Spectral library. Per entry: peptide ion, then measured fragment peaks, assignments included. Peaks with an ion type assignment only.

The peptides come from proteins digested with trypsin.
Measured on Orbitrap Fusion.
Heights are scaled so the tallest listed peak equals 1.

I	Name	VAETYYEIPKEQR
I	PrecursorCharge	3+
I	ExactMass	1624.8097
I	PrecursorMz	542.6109
Mass;rel. int.;Ion
136.075;0.31;imm. Y
143.117;0.36;a2
171.112;0.32;b2
175.119;0.07;y1
201.086;0.09;internal AE
237.123;0.09;internal TY-CO
265.118;0.08;internal TY
284.124;0.05;internal AET-H2O
293.113;0.12;internal YE
299.141;0.05;internal YY-CO
302.134;0.05;internal AET
303.178;0.16;y2
327.133;0.06;internal YY
329.187;0.09;y5++
385.730;0.07;y6++
450.250;0.07;y7++
456.176;0.07;internal YYE
531.782;0.21;y8++
613.315;0.19;y9++
640.341;0.06;y5-NH3
654.829;0.06;y10-H2O++
657.368;1.00;y5
663.839;0.37;y10++
719.355;0.20;y11-H2O++
728.360;0.44;y11++
754.873;0.11;y12-H2O++
763.878;0.45;y12++
770.451;0.27;y6
899.495;0.30;y7
1062.556;0.29;y8
1225.617;0.06;y9
Reliability: 0.99

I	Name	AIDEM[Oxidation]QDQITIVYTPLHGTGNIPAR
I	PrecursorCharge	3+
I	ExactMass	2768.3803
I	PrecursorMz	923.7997
Mass;rel. int.;Ion
157.133;0.40;a2
175.119;0.18;y1
185.128;0.17;b2
245.076;0.17;internal DE
300.155;0.14;b3
343.208;0.25;y3
392.113;0.22;internal DEM[Oxidation]
429.198;0.21;b4
461.746;0.19;y9++
566.815;0.50;y11++
617.339;0.48;y12++
698.875;0.34;y13++
748.403;0.78;y14++
785.427;0.47;y8
804.936;0.18;y15++
855.468;1.00;y16++
912.010;0.51;y17++
917.791;0.17;parent-H2O+++
967.517;0.18;y18-NH3++
976.039;0.37;y18++
1033.554;0.55;y19++
1089.067;0.28;y20-NH3++
1097.582;0.30;y20++
1132.616;0.96;y11
1143.492;0.17;b10-H2O
1171.102;0.25;y21++
1233.657;0.25;y12
1234.663;0.27;y12 iso1
1293.144;0.23;y23++
1396.729;0.46;y13
1495.797;0.18;y14
1496.810;0.29;y14 iso1
Reliability: 0.99

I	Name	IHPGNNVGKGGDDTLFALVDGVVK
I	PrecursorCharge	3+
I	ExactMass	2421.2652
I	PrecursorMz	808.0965
Mass;rel. int.;Ion
157.132;0.06;internal AL-CO
185.127;0.06;internal AL
223.155;0.08;a2
246.181;0.02;y2
251.149;0.56;b2
383.166;0.03;internal PGNN
402.270;0.08;y4
482.235;0.04;internal PGNNV
616.367;0.03;y6
724.716;0.03;y22+++
729.450;0.04;y7
732.378;0.04;b7
738.368;0.04;b15++
770.396;0.05;y23+++
800.485;0.08;y8
947.550;0.13;y9
1038.042;0.04;y21++
1060.636;0.03;y10
1077.556;0.05;y22-H2O++
1086.564;1.00;y22++
1161.678;0.04;y11
1505.780;0.04;y15
1690.891;0.03;y17
Reliability: 0.99

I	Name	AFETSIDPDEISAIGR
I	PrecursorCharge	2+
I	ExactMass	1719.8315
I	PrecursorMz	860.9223
Mass;rel. int.;Ion
173.127;0.03;internal SI-CO
175.118;0.02;y1
191.117;0.18;a2
201.123;0.02;internal SI
213.085;0.04;internal DP
219.111;0.17;b2
231.096;0.03;internal ET
232.139;0.10;y2
277.117;0.05;internal FE
316.149;0.03;internal SID
345.223;0.03;y3
348.154;0.08;b3
360.153;0.03;internal FET-H2O
378.165;0.04;internal FET
413.200;0.02;internal SIDP
416.262;0.03;y4
417.193;0.04;internal TSID
431.191;0.03;b4-H2O
449.201;0.08;b4
479.252;0.03;y9++
503.292;0.10;y5
518.224;0.12;b5-H2O
536.235;0.03;b5
616.378;0.09;y6
631.309;0.07;b6-H2O
745.416;0.09;y7
764.352;0.05;b7
843.420;0.03;y8-NH3
851.927;0.03;parent-H2O++
957.499;1.00;y9
1055.510;0.02;y10-NH3
1072.528;0.62;y10
1185.610;0.21;y11
1272.642;0.17;y12
1373.687;0.12;y13
1502.708;0.03;y14
Reliability: 0.99

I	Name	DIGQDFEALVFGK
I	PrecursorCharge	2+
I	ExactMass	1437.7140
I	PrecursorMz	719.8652
Mass;rel. int.;Ion
129.102;0.05;y1-H2O
147.112;0.05;y1
186.087;0.08;internal GQ
186.124;0.03;y2-H2O
201.123;1.00;a2
204.134;0.18;y2
229.118;0.24;b2
244.094;0.02;internal QD
263.103;0.02;internal DF
286.140;0.04;b3
301.115;0.09;internal GQD
348.156;0.02;internal FEA
351.203;0.40;y3
392.147;0.03;internal DFE
397.169;0.02;b4-NH3
414.199;0.02;b4
450.272;0.18;y4
463.183;0.06;internal DFEA
511.215;0.02;b5-H2O
529.226;0.03;b5
563.358;0.07;y5
568.293;0.05;y10-H2O++
597.293;0.02;y11-NH3++
597.798;0.03;y11-NH3++ iso1
634.395;0.18;y6
763.438;0.15;y7
910.506;0.14;y8
1025.534;0.36;y9
1153.597;0.03;y10
1193.593;0.05;y11-NH3
1210.614;0.27;y11
Reliability: 0.99

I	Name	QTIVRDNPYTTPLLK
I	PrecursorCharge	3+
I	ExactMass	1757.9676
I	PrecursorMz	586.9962
Mass;rel. int.;Ion
147.112;0.26;y1
187.144;0.18;y3++
212.104;0.12;b2-H2O
260.198;0.10;y2
425.240;0.10;b4-NH3
466.778;0.11;y8++
470.337;0.28;y4
580.996;1.00;parent-H2O+++
636.329;0.11;b11-H2O++
672.435;0.29;y6
741.392;0.17;b13-H2O++
765.438;0.26;y13++
810.419;0.51;b7-NH3
835.497;0.12;y7
Reliability: 0.99